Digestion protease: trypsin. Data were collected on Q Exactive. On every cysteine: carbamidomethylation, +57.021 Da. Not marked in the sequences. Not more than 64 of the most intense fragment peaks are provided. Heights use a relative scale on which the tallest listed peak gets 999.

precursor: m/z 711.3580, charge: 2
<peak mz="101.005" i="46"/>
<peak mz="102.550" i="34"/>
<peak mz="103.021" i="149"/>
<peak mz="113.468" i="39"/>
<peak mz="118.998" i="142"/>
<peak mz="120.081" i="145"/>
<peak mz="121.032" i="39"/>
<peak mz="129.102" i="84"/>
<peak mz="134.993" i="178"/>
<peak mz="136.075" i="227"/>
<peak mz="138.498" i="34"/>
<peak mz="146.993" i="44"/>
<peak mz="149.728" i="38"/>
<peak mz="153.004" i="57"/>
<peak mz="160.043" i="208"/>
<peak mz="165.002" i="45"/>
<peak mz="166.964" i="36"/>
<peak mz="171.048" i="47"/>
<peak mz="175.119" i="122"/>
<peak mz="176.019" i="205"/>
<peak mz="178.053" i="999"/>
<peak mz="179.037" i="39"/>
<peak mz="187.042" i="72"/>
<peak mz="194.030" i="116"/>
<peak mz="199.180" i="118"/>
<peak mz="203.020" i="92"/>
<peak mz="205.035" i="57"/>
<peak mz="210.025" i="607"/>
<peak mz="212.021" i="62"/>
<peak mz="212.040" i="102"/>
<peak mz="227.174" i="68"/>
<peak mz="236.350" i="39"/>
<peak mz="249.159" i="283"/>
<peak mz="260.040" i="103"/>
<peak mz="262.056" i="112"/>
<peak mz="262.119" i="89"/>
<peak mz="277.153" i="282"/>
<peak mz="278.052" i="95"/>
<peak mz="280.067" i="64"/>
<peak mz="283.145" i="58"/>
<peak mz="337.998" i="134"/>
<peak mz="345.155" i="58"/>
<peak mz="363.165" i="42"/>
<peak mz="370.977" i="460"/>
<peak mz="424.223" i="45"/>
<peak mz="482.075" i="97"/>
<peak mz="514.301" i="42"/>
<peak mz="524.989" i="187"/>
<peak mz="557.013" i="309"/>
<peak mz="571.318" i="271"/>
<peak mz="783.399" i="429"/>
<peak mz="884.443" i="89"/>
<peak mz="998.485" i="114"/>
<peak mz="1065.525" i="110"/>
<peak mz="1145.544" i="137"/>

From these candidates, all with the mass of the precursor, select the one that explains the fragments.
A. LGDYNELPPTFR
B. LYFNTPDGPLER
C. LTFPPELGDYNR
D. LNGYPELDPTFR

Choice B, LYFNTPDGPLER. Matching b and y ions: 1 for A, 9 for B, 1 for C and 1 for D.

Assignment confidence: firm
Identified fragments: y7 = 783.399 | a2 = 249.159 | b2 = 277.153 | y5 = 571.318 | Imm-Y = 136.075 | Imm-F = 120.081 | y10 = 1145.544 | y1 = 175.119 | y9 = 998.485 | y8 = 884.443 | int(FNT-18) = 345.155 | b3 = 424.223 | y4 = 514.301 | int(FNT) = 363.165